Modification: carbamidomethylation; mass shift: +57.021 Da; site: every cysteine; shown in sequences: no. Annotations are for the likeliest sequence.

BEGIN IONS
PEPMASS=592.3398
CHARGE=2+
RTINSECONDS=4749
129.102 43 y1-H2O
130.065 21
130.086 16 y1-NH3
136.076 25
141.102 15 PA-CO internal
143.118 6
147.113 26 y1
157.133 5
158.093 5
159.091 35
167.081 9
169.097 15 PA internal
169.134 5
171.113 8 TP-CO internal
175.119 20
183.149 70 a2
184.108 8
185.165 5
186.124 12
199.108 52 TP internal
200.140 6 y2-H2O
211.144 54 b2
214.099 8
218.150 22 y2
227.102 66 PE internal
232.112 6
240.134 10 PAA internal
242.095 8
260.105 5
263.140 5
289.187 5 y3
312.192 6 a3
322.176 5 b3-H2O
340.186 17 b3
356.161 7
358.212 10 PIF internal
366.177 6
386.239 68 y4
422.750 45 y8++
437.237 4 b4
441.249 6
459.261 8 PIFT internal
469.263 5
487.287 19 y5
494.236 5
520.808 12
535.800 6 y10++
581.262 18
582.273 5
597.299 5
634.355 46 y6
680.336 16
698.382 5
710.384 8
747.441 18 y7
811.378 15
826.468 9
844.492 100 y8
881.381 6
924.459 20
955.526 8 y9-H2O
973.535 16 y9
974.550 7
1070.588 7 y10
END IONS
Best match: LPEPIFTPAAK
Reliability: 0.99
PTMs: none
Precursor mass error: +0.2 ppm
Intensity explained: 70%
Cleavages seen: 10 of 10
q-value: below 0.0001
Species: Cupriavidus metallidurans
Observed mass: 1182.665 Da
Another precursor seems to contribute: QMLMVSGFDR [z=2] - y1 175.119, b2 260.105, y4 494.236, y6 680.336, y7 811.378, y8 924.459

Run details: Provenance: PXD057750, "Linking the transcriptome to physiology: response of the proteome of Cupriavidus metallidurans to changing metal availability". This one is from Cupriavidus metallidurans CH34. Sample details: medium: Tris-buffered mineral salt medium with sodium gluconate. Cleaved with trypsin. The spectra come from Orbitrap Exploris 480, and fragmentation was by HCD.